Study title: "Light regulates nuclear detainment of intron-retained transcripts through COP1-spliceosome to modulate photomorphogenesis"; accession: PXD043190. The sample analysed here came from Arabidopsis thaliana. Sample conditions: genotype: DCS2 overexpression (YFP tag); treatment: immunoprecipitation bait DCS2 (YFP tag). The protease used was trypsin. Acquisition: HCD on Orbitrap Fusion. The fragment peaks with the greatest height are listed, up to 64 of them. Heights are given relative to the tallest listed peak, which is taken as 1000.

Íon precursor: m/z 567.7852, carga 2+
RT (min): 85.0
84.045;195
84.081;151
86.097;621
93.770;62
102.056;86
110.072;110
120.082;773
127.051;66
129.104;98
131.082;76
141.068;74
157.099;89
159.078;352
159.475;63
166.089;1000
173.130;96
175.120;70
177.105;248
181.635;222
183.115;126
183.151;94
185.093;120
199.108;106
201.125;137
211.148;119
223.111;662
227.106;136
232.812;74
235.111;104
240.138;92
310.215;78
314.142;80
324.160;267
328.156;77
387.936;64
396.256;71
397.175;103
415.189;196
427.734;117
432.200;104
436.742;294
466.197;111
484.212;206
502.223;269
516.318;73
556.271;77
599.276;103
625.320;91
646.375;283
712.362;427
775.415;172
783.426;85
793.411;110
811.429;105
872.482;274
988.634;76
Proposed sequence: SPETSPIVTGF
Certainty: confident, 99%
Modified residues: none
Elemental formula: C51H79N11O18
Calculated mass: 1133.5605 Da
Explained intensity: 66%
Backbone bonds with an ion: 9 of 10
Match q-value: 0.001
Observed mass: 1133.556 Da
Termini: one end was not made by the enzyme
Annotated peaks: 84.05: E-H2O immonium; 86.10: L/I immonium; 102.06: E immonium; 120.08: F immonium; 131.08: TG-CO internal; 141.07: TG-H2O internal; 157.10: a2; 159.08: TG internal; 166.09: y1; 173.13: VT-CO internal; 183.12: VT-H2O internal; 183.15: PI-CO internal; 185.09: b2; 201.13: VT internal; 211.15: PI internal; 223.11: y2; 227.11: PE internal; 310.22: PIV internal; 314.14: b3; 324.16: y3; 328.16: PET internal; 397.18: b4-H2O; 415.19: b4; 484.21: b5-H2O; 502.22: b5; 599.28: b6; 712.36: b7; 811.43: b8